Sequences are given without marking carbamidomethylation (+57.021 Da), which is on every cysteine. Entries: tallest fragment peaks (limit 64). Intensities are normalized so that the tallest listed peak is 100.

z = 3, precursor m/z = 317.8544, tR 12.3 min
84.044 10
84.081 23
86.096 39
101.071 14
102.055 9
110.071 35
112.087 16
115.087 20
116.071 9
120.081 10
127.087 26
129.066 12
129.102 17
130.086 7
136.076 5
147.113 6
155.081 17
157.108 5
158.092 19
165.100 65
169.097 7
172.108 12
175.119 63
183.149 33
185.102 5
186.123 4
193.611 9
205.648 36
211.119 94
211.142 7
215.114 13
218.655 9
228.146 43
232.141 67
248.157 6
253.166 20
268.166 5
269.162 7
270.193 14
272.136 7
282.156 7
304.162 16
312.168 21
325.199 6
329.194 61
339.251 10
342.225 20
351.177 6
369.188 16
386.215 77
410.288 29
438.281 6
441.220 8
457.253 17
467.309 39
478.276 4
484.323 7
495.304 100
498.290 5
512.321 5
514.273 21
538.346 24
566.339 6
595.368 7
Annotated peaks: [(175.12, "y1 +R"), (232.14, "y2 +G"), (329.19, "y3 +P"), (165.10, "y3^2+"), (386.22, "y4 +G"), (193.61, "y4^2+"), (457.25, "y5 +A"), (514.27, "y6 +G"), (228.15, "b2 +AR"), (325.20, "b3 +P"), (438.28, "b4 +I"), (495.30, "b5 +G"), (248.16, "b5^2+"), (566.34, "b6 +A"), (157.11, "y1-H2O"), (158.09, "y1-NH3"), (215.11, "y2-NH3"), (312.17, "y3-NH3"), (369.19, "y4-NH3"), (211.12, "b2-NH3"), (478.28, "b5-NH3"), (410.29, "a4"), (467.31, "a5"), (538.35, "a6"), (101.07, "internal GA-CO"), (127.09, "internal GP-CO"), (129.07, "internal GA"), (155.08, "internal GP"), (183.15, "internal PI-CO"), (211.14, "internal PI"), (268.17, "internal PIG"), (86.10, "immonium L/I"), (112.09, "immonium R-NH3")]
Possible sequences:
1. ARPIGAGPGR	firm, 99%
Monoisotopic mass: 950.5410 Da | Bond coverage: 8 of 9 | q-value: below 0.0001 | Protein match: Domain K-type RNA binding proteins family protein (TGME49_235930, A0A125YQ54) | Protein's organism: Toxoplasma gondii

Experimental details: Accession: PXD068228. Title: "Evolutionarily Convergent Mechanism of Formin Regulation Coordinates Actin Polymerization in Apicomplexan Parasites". The biological source of the sample is Toxoplasma gondii ME49. Experimental condition: strain: ME49; extract: in-gel tryptic digest. The sample was digested using trypsin. Acquired on Orbitrap Eclipse.